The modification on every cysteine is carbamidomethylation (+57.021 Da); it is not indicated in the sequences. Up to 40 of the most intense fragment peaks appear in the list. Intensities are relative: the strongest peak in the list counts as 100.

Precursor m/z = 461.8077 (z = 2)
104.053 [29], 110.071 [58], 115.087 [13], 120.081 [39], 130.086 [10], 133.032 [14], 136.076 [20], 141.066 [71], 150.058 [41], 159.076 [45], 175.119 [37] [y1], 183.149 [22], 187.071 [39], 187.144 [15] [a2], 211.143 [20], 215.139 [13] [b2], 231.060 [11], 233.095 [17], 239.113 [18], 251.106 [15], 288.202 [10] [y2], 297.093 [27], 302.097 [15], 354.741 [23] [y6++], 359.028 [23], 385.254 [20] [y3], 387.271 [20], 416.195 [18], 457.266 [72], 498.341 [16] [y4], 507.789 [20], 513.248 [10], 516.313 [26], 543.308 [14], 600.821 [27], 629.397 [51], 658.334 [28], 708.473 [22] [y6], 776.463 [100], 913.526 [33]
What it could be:
#1 ITPLLPLR | 90%
Modified residues: none; Calculated mass: 921.6011 Da; Precursor error: -0.3 ppm; Backbone bonds with an ion: 5 of 7; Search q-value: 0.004; Measured neutral mass: 921.601 Da; Residues the ladder does not order: I1-T2, P3-L4

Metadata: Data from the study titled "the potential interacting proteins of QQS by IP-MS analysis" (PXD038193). The sample was sourced from Arabidopsis thaliana. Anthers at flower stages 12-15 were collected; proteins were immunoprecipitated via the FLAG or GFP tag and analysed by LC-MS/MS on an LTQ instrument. Sample details: material: anthers; time: flower stage 12-15; genotype: QQS overexpression (35S:QQS-Flag); extract: anti-FLAG immunoprecipitation. The digesting enzyme was trypsin. Acquisition: HCD on LTQ.